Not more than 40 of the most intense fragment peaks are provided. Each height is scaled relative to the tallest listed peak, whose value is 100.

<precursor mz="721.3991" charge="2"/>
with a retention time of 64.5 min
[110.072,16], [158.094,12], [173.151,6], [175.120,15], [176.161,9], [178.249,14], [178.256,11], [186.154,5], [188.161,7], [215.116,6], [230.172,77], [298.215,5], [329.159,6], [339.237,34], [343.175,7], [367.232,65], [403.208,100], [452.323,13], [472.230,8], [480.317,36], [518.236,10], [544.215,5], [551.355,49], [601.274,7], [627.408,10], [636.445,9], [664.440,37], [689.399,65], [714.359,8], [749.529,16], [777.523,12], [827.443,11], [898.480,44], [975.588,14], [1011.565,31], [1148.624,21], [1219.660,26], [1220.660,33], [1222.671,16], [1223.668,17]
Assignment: [TMT6plex]-HIAIIM[Oxidation]DGNGR (99%)
Modifications: a TMT 6/10/11-plex tag on the N-terminus and oxidation on M6 | Explained intensity: 78% | Cleavages seen: 8 of 10 | Taxon: Desulfitobacterium hafniense | Observed mass: 1440.784 Da
Explained peaks: 110.072 = H immonium, 158.094 = y1-NH3, 175.120 = y1, 215.116 = y2-NH3, 230.172 = tag ion, 298.215 = internal IAI, 329.159 = y3-NH3, 339.237 = a1, 367.232 = b1, 403.208 = y4, 452.323 = a2, 480.317 = b2, 518.236 = y5, 551.355 = b3, 601.274 = y6-CH4SO, 636.445 = a4, 664.440 = b4, 689.399 = parent-CH4SO^2+, 714.359 = y7-CH4SO, 749.529 = a5, 777.523 = b5, 827.443 = y8-CH4SO, 898.480 = y9-CH4SO, 975.588 = b7-CH4SO, 1011.565 = y10-CH4SO

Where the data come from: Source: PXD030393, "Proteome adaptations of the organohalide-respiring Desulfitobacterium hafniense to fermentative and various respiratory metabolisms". The sample is from Desulfitobacterium hafniense DCB-2. The sample: strain: DCB-2; material: cells; extract: OFF-Gel peptide fraction; fraction: 09. Digestion was done with trypsin. Mass spectrometer Orbitrap Fusion Lumos, fragmentation HCD.